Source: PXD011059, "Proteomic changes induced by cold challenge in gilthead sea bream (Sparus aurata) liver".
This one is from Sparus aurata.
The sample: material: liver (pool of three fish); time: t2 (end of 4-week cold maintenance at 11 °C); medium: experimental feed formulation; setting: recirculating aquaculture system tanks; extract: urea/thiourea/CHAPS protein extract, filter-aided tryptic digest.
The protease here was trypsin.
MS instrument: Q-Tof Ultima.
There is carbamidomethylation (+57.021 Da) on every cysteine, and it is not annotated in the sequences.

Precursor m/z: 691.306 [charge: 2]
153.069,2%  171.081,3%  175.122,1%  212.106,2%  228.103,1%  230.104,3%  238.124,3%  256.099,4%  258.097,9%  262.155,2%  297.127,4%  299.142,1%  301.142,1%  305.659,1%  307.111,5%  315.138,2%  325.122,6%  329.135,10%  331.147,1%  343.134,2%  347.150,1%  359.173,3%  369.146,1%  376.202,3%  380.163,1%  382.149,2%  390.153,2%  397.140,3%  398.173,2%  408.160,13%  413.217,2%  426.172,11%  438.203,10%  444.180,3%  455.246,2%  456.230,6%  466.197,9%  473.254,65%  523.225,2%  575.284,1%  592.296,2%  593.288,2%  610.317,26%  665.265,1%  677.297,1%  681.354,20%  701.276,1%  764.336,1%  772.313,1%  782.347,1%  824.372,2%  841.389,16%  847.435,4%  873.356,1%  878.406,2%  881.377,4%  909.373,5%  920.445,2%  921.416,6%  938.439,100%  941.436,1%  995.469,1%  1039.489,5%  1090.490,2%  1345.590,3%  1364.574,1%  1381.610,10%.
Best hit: (pyro)-QGSSTPCAHPNSR (near certain, 99%)
Chemical formula: C54H84N20O21S
Calculated monoisotopic mass: 1380.5841 Da
Explained intensity: 82%
Backbone bonds with an ion: 10 of 12
Observed mass: 1380.597 Da
Residues whose order the peaks leave open: Q1-S3
Ions assigned:
175.122,y1
212.106,internal PN
228.103,a3
230.104,internal PC-CO
256.099,b3
258.097,internal PC
262.155,y2
299.142,internal PNS
315.138,a4
325.122,b4-H2O
329.135,internal PCA
343.134,b4
359.173,y3-NH3
369.146,internal CAH
376.202,y3
426.172,b5-H2O
444.180,b5
455.246,y4-H2O
456.230,y4-NH3
466.197,internal PCAH
473.254,y4
523.225,b6-H2O
592.296,y5-H2O
593.288,y5-NH3
610.317,y5
677.297,internal PCAHPN
681.354,y6
701.276,b7
772.313,b8
824.372,y7-NH3
841.389,y7
881.377,a9
909.373,b9
920.445,y8-H2O
921.416,y8-NH3
938.439,y8
1039.489,y9
1381.610,prec